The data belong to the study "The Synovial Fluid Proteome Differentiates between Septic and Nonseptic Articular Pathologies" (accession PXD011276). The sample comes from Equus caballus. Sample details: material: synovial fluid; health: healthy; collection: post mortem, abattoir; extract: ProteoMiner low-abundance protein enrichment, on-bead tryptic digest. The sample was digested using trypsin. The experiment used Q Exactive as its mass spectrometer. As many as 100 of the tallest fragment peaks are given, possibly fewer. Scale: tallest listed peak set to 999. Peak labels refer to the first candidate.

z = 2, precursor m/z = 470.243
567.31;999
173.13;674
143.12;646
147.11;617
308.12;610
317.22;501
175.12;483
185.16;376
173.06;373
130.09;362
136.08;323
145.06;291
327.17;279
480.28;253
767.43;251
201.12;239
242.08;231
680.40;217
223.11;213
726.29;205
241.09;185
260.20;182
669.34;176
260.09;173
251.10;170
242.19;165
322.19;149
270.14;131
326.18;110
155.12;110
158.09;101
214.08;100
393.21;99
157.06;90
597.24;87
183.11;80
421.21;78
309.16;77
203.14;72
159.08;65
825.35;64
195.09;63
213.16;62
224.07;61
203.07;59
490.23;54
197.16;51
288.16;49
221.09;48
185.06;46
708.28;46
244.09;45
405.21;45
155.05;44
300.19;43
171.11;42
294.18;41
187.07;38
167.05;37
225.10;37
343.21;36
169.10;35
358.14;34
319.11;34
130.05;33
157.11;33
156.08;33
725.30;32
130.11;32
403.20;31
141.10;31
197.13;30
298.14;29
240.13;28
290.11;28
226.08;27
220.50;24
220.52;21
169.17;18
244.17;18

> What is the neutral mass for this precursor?
Subtract 1.00728 from the m/z and multiply the result by 2: 938.471 Da.

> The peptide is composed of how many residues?
Peptide length = 9 residues.

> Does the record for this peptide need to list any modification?
No, none.

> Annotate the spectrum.
m/z 147.11: y1 +K
m/z 260.20: y2 +L
m/z 317.22: y3 +G
m/z 480.28: y4 +Y
m/z 567.31: y5 +S
m/z 680.40: y6 +L
m/z 767.43: y7 +S
m/z 173.06: b2 +GD
m/z 260.09: b3 +S
m/z 130.09: y1-NH3
m/z 242.19: y2-H2O
m/z 300.19: y3-NH3
m/z 155.05: b2-H2O
m/z 242.08: b3-H2O
m/z 145.06: a2
m/z 143.12: internal GL-CO
m/z 171.11: internal GL
m/z 173.13: internal SL-CO
m/z 183.11: internal SL-H2O
m/z 185.06: internal DS-H2O
m/z 201.12: internal SL
m/z 203.07: internal DS
m/z 221.09: internal YG
m/z 223.11: internal SY-CO
m/z 251.10: internal SY
m/z 270.14: internal SLS-H2O
m/z 288.16: internal SLS
m/z 290.11: internal SYG-H2O
m/z 308.12: internal SYG
m/z 421.21: internal LSYG
m/z 136.08: imm(Y)

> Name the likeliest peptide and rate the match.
{"GDSLSYGLK": 0.99}